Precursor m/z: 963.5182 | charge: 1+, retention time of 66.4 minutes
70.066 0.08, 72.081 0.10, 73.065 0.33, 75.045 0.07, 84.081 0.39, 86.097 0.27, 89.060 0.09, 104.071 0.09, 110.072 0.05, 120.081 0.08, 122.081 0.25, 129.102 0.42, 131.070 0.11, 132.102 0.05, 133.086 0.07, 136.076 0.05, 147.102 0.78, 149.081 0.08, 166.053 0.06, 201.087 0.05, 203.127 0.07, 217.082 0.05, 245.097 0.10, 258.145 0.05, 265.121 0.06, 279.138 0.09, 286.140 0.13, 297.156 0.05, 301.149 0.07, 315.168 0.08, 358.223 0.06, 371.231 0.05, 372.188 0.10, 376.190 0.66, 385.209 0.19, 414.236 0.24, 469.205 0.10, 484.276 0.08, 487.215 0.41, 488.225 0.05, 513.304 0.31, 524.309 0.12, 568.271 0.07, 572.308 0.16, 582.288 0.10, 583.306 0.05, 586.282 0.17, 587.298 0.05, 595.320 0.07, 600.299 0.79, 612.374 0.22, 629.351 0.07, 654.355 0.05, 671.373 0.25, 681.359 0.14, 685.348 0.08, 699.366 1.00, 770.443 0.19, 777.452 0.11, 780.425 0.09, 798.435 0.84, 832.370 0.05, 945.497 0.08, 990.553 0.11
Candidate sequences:
* GEKGDIVVF: secure
PTMs: none
Error: +3.8 ppm
Share of listed intensity explained: 52%
Cleavages seen: 7 of 8
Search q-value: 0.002
From protein: Putative pre-mRNA-splicing factor ATP-dependent RNA helicase DHX32 (DHX32, Q7L7V1)
Species: Homo sapiens
Order taken from the database: G1-E2
Assignments:
70.066 0.08 (?), 72.081 0.10 (V immonium), 73.065 0.33 (?), 75.045 0.07 (?), 84.081 0.39 (K-NH3 immonium), 86.097 0.27 (L/I immonium), 89.060 0.09 (?), 104.071 0.09 (?), 110.072 0.05 (?), 120.081 0.08 (F immonium), 122.081 0.25 (?), 129.102 0.42 (?), 131.070 0.11 (?), 132.102 0.05 (?), 133.086 0.07 (?), 136.076 0.05 (?), 147.102 0.78 (?), 149.081 0.08 (?), 166.053 0.06 (?), 201.087 0.05 (?), 203.127 0.07 (?), 217.082 0.05 (?), 245.097 0.10 (?), 258.145 0.05 (?), 265.121 0.06 (?), 279.138 0.09 (?), 286.140 0.13 (internal GDI), 297.156 0.05 (?), 301.149 0.07 (internal KGD), 315.168 0.08 (b3), 358.223 0.06 (?), 371.231 0.05 (?), 372.188 0.10 (b4), 376.190 0.66 (?), 385.209 0.19 (internal GDIV), 414.236 0.24 (internal KGDI), 469.205 0.10 (b5-H2O), 484.276 0.08 (?), 487.215 0.41 (b5), 488.225 0.05 (?), 513.304 0.31 (?), 524.309 0.12 (?), 568.271 0.07 (?), 572.308 0.16 (a6), 582.288 0.10 (b6-H2O), 583.306 0.05 (?), 586.282 0.17 (?), 587.298 0.05 (?), 595.320 0.07 (?), 600.299 0.79 (b6), 612.374 0.22 (?), 629.351 0.07 (?), 654.355 0.05 (?), 671.373 0.25 (a7), 681.359 0.14 (b7-H2O), 685.348 0.08 (?), 699.366 1.00 (b7), 770.443 0.19 (a8), 777.452 0.11 (y7), 780.425 0.09 (b8-H2O), 798.435 0.84 (b8), 832.370 0.05 (?), 945.497 0.08 (parent-H2O), 990.553 0.11 (?)

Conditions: The sample was sourced from Homo sapiens. Recorded for this sample: strain: HMy2.C1R transfected with HLA-B*40:02; material: B lymphoblastoid cells; extract: HLA class I-bound peptides (W6/32 immunoaffinity, acid elution). The peptides were not produced by a protease digestion step. Spectra were acquired by HCD fragmentation; the instrument was Q Exactive.